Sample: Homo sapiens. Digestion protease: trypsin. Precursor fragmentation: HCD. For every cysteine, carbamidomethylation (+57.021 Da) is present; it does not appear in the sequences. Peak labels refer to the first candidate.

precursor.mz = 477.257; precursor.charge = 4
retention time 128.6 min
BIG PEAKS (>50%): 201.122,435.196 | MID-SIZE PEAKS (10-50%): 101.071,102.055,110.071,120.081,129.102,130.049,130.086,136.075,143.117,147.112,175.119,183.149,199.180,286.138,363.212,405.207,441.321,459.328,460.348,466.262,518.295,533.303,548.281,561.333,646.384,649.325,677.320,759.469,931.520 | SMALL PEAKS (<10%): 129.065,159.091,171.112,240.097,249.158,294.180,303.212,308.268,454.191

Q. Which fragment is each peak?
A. immonium Q = 101.071; immonium E = 102.055; y1-H2O = 129.102; y1-NH3 = 130.086; immonium Y = 136.075; GL-CO internal = 143.117; y1 = 147.112; GL internal = 171.112; LGD internal = 286.138; y2 = 303.212; b3 = 435.196; y8++ = 466.262; y4 = 533.303; b4 = 548.281; y5 = 646.384; a5 = 649.325; b5 = 677.320; y6 = 759.469; y8 = 931.520

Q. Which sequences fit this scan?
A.
* RYDLEQGLGDLLTERK, probability 99%

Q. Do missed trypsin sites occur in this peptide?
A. Number missed: 2, directly after R1 and R15.

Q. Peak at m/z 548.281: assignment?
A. m/z 548.281 is labelled b4, which refers to the first 4 residues (RYDL), charge 1+.

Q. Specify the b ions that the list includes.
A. b3, b4 and b5.

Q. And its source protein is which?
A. E3 ubiquitin-protein ligase BRE1A (RNF20, Q5VTR2), residues 110 to 125.